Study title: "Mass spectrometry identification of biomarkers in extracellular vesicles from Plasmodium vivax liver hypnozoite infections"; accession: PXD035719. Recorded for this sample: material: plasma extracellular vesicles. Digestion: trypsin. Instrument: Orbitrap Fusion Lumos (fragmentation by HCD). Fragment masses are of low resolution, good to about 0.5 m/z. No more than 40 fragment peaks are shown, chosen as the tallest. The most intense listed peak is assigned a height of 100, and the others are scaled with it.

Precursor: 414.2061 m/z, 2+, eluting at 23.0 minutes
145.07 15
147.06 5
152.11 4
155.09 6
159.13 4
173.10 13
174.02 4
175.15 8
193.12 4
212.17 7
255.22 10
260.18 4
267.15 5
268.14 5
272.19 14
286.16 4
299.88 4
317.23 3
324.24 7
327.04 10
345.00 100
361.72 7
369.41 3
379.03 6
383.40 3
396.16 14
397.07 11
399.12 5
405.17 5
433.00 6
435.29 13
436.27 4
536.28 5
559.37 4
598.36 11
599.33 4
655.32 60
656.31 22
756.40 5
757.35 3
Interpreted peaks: 175.15 -> y1 +R; 272.19 -> y2 +P; 435.29 -> y3 +Y; 598.36 -> y4 +Y; 655.32 -> y5 +G; 756.40 -> y6 +T; 173.10 -> b2 +AT; 255.22 -> y2-NH3; 155.09 -> b2-H2O; 212.17 -> b3-H2O; 145.07 -> a2; 436.27 -> y3 iso1; 599.33 -> y4 iso1; 656.31 -> y5 iso1; 757.35 -> y6 iso1
ID: ATGYYPR (almost certain, 99%)
Mass error: +0.4 ppm | Backbone bonds with an ion: 6 of 6 | Precursor neutral mass: 826.398 Da | Cleavage: one end was not made by the enzyme